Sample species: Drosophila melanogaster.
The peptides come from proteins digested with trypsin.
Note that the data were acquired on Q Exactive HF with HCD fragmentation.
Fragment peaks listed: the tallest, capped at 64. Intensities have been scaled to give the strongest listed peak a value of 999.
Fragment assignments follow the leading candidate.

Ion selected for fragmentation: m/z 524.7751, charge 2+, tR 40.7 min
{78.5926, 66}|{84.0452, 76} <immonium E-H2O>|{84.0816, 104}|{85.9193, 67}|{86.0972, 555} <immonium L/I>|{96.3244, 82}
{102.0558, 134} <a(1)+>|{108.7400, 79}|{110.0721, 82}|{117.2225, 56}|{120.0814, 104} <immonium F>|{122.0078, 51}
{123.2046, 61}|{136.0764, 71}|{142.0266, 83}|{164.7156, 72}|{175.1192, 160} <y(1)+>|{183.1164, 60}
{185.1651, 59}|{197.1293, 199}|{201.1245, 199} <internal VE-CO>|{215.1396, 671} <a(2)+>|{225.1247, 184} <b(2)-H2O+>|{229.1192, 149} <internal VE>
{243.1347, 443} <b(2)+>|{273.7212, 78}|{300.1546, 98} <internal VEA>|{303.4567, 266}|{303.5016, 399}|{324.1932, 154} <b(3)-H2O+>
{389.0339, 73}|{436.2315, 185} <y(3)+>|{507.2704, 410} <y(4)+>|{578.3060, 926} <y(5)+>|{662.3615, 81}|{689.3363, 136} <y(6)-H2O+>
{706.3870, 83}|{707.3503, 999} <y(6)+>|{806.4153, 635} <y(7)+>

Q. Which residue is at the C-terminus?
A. R, arginine.

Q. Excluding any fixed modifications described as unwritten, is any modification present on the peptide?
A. None to report.

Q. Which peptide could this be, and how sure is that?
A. ELVEAAFNR (99%)

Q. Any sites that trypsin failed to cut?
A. There are none.

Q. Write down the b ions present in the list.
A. b2.